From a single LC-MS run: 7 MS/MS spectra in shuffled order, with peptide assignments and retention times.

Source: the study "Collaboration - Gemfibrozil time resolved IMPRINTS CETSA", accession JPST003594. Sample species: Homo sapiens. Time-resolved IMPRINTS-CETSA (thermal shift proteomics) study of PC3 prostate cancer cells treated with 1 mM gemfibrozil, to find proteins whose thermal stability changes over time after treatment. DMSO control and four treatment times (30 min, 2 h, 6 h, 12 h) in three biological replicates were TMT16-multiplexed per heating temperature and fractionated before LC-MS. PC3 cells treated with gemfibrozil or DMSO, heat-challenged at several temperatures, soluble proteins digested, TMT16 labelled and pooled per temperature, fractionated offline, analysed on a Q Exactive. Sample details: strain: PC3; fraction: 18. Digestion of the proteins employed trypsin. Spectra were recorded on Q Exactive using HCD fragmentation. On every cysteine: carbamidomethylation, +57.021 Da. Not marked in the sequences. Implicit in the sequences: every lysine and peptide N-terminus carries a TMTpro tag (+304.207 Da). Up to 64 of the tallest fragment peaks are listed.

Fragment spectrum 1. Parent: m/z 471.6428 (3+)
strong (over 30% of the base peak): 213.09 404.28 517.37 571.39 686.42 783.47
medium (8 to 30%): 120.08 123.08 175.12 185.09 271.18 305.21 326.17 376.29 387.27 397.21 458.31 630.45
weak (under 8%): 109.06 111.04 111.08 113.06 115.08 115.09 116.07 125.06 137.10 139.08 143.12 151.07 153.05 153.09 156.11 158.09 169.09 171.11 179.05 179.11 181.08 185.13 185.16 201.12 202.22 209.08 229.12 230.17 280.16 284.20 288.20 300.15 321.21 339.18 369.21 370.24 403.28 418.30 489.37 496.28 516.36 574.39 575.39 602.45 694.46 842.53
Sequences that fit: {"VILPDLAVLR": "almost certain, 99%"}
Peak identities:
internal AV-CO	143.12
y1-NH3	158.09
internal AV	171.11
y1	175.12
internal PD-CO	185.09
internal LA	185.13
internal DL-CO	201.12
internal PD	213.09
internal DL	229.12
y2-NH3	271.18
internal LAV	284.20
y2	288.20
internal DLA	300.15
cleaved tag	305.21
internal LPD	326.17
y3-NH3	370.24
a1	376.29
y3	387.27
internal PDLA	397.21
b1	404.28
y4	458.31
a2	489.37
internal PDLAV	496.28
b2	517.37
y5	571.39
a3	602.45
b3	630.45
y6	686.42
y7	783.47
b5	842.53
tR = 69.4 min

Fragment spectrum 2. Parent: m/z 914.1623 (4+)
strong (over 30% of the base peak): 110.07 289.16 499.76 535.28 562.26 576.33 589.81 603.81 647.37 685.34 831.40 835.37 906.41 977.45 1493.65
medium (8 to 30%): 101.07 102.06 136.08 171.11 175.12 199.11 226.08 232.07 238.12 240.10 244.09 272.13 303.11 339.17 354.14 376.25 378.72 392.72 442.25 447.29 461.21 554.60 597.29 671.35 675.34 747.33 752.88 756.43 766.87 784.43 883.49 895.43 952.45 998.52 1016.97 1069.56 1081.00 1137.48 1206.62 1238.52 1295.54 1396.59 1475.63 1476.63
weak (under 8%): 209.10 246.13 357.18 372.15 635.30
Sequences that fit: {"AAEAHVDAHYYEQNEQPTGTCAACITGDNR": "almost certain, 99%"}
Peak identities:
imm. Q	101.07
imm. E	102.06
imm. H	110.07
imm. Y	136.08
internal PT-CO	171.11
y1	175.12
internal PT	199.11
internal AH	209.10
internal NE-H2O	226.08
internal CA	232.07
internal NE	244.09
y2-NH3	272.13
y2	289.16
internal CAA	303.11
internal EQN-H2O	354.14
internal PTGT	357.18
internal EQN	372.15
b1	376.25
b5 2+	392.72
b6 2+	442.25
b2	447.29
y4	461.21
b7 2+	499.76
b8 2+	535.28
b12 3+	554.60
y5	562.26
b3	576.33
b13 3+	597.29
b9 2+	603.81
b14 3+	635.30
b4	647.37
y6	675.34
b10 2+	685.34
y14 2+	747.33
a5	756.43
b11 2+	766.87
b5	784.43
b12 2+	831.40
y7	835.37
b6	883.49
b13 2+	895.43
y8	906.41
b14 2+	952.45
y9	977.45
b7	998.52
b15 2+	1016.97
b8	1069.56
b16 2+	1081.00
y10	1137.48
b9	1206.62
y11	1238.52
y12	1295.54
y13	1396.59
y14-H2O	1475.63
y14-H2O iso1	1476.63
y14	1493.65
tR = 39.1 min

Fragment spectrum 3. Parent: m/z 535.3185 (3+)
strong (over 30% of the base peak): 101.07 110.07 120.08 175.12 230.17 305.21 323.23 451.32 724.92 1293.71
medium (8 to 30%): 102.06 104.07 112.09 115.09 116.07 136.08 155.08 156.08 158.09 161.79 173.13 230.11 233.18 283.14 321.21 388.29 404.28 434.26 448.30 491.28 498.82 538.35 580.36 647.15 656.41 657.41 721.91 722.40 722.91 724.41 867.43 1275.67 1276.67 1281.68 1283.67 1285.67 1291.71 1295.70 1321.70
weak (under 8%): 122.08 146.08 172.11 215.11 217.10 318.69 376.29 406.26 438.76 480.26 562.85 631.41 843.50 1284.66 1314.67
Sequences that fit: {"KSATQFTGR": "almost certain, 99%"}
Peak identities:
imm. Q	101.07
imm. R-NH3	112.09
imm. F	120.08
y1-NH3	158.09
y1	175.12
y2-NH3	215.11
cleaved tag	305.21
b3 2+	448.30
y4	480.26
b4 2+	498.82
b5 2+	562.85
y8	867.43
tR = 31.0 min

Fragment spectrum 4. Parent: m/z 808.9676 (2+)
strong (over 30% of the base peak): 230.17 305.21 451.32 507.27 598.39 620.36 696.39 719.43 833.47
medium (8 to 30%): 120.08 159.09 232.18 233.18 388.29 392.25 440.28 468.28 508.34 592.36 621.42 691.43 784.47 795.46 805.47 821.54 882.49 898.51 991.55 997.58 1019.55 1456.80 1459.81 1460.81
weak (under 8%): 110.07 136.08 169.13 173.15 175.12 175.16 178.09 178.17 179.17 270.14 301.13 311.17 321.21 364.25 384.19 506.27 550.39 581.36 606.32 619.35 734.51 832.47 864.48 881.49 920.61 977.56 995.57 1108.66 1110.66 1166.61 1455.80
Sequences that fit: {"SDLVNWFK": "almost certain, 99%"}
Peak identities:
imm. F	120.08
imm. W	159.09
internal NW	301.13
cleaved tag	305.21
a1	364.25
b1	392.25
y1	451.32
b2	507.27
y2-NH3	581.36
a3	592.36
y2	598.39
b3	620.36
a4	691.43
b4	719.43
y3	784.47
a5	805.47
b5	833.47
y4-NH3	881.49
y4	898.51
a6	991.55
y5	997.58
b6	1019.55
y6	1110.66
b7	1166.61
tR = 64.5 min

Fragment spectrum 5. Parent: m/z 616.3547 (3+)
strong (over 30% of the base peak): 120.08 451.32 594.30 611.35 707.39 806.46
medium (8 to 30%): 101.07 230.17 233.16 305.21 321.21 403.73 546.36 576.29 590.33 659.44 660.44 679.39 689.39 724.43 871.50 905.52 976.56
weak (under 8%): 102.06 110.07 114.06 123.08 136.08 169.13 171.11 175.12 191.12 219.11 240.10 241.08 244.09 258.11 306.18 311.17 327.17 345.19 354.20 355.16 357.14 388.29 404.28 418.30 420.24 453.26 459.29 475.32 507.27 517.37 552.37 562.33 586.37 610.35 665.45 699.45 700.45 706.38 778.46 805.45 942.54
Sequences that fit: {"DSSLVVAFICK": "highly likely, 90%"}
Peak identities:
imm. F	120.08
internal VA	171.11
internal AF-CO	191.12
internal AF	219.11
cleaved tag	305.21
y2 2+	306.18
b1	420.24
y1	451.32
b2	507.27
b3-H2O	576.29
b3	594.30
p-H2O 3+	610.35
y2	611.35
a4	679.39
b4	707.39
y3	724.43
a5	778.46
b5	806.46
y4	871.50
b6	905.52
y5	942.54
b7	976.56
tR = 66.9 min

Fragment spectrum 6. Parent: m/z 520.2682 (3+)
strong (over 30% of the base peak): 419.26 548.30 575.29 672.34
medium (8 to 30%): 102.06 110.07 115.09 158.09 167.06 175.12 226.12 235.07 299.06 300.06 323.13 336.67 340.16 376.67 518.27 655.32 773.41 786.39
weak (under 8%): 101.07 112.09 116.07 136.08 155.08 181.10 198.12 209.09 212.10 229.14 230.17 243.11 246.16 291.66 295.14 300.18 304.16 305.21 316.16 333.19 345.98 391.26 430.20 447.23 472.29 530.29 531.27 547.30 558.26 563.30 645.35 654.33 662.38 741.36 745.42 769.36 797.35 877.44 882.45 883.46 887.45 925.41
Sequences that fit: {"NEPQNPGANSAR": "almost certain, 99%"}
Peak identities:
imm. Q	101.07
imm. E	102.06
imm. R-NH3	112.09
internal PG	155.08
y1-NH3	158.09
y1	175.12
internal PQ-CO	198.12
internal NP	212.10
internal PQ	226.12
internal QN	243.11
y2	246.16
cleaved tag	305.21
y3-NH3	316.16
y3	333.19
y7 2+	336.67
internal PQN	340.16
a1	391.26
b1	419.26
y4-NH3	430.20
y4	447.23
y5	518.27
b2-H2O	530.29
b2-NH3	531.27
b2	548.30
y6-NH3	558.26
y6	575.29
b3	645.35
y7-H2O	654.33
y7-NH3	655.32
y7	672.34
a4	745.42
y8-NH3	769.36
b4	773.41
y8	786.39
b5	887.45
tR = 22.7 min

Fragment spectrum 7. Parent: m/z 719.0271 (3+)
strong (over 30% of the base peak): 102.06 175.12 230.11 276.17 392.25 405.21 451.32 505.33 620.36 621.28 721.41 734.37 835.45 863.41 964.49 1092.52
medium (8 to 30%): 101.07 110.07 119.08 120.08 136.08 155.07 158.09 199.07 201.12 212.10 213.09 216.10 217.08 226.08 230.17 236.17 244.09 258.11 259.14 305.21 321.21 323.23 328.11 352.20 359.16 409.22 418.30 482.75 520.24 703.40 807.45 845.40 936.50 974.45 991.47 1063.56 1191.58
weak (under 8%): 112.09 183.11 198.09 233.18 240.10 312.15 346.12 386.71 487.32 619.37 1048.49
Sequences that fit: {"SLDTNEVTQEITDETR": "almost certain, 99%"}
Peak identities:
imm. Q	101.07
imm. E	102.06
imm. R-NH3	112.09
y1-NH3	158.09
y1	175.12
internal VT-H2O	183.11
internal TN-H2O	198.09
internal DT-H2O	199.07
internal VT	201.12
internal TQ-H2O	212.10
internal TN	216.10
internal DT	217.08
internal NE-H2O	226.08
internal TQ	230.11
internal QE-H2O	240.10
internal NE	244.09
internal QE	258.11
y2-NH3	259.14
y2	276.17
cleaved tag	305.21
internal TDE-H2O	328.11
internal TDE	346.12
internal TQE	359.16
b1	392.25
y3	405.21
b2-H2O	487.32
b2	505.33
y4	520.24
b3	620.36
y5	621.28
b4-H2O	703.40
b4	721.41
y6	734.37
a5	807.45
b5	835.45
y7-H2O	845.40
y7	863.41
a6	936.50
b6	964.49
y8-NH3	974.45
y8	991.47
b7	1063.56
y9	1092.52
y10	1191.58
tR = 53.9 min